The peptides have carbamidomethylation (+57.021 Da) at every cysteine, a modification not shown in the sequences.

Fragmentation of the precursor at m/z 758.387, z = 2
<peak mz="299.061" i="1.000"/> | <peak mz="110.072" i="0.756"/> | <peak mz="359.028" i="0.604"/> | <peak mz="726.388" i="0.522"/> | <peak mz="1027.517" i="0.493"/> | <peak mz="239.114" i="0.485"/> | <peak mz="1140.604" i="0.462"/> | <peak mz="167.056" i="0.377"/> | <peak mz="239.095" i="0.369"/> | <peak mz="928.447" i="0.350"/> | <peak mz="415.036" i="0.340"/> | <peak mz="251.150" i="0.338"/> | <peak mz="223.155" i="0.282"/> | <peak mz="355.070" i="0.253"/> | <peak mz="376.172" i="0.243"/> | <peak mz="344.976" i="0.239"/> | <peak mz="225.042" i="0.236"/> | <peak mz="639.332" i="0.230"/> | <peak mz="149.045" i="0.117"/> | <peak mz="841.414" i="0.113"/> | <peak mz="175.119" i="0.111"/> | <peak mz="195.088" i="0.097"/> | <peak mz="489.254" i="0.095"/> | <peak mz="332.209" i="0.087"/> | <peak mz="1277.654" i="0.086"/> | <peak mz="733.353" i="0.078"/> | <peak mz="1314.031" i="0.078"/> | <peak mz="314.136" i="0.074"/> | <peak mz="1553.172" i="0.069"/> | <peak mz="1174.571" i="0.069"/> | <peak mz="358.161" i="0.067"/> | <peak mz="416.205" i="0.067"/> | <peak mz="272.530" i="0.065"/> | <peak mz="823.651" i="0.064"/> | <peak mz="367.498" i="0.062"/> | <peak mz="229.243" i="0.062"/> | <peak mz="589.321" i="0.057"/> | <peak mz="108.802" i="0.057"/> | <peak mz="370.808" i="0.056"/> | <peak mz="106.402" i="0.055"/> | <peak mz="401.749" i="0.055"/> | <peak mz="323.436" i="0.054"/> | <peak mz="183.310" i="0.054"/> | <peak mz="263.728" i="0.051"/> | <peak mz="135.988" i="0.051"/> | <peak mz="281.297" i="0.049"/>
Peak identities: 175.119 y1, 589.321 y5, 726.388 y6, 841.414 y7, 928.447 y8, 1027.517 y9, 1140.604 y10, 1277.654 y11, 639.332 y11^2, 239.114 b2, 376.172 b3, 489.254 b4, 358.161 b3-18, 223.155 int. HL-28, 251.150 int. HL, 110.072 Imm-H
Peptide: THHLVSDHEATLR
How sure: firm
Elemental formula: C64H102N22O21
Calculated mass: 1514.7590 Da
Explained intensity: 49%
Order not shown by the fragments: T1-H2, E9-L12

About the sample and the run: Material from Homo sapiens was analysed. Sample details: strain: EBV-transformed B-lymphoblastoid cell line; material: cells; medium: RPMI with 10% fetal calf serum; extract: HLA-DQ bound peptides, anti-DQ affinity purification and acid elution; method: nano-LC C18, Q Exactive data-dependent acquisition, positive mode. Precursors were fragmented using HCD.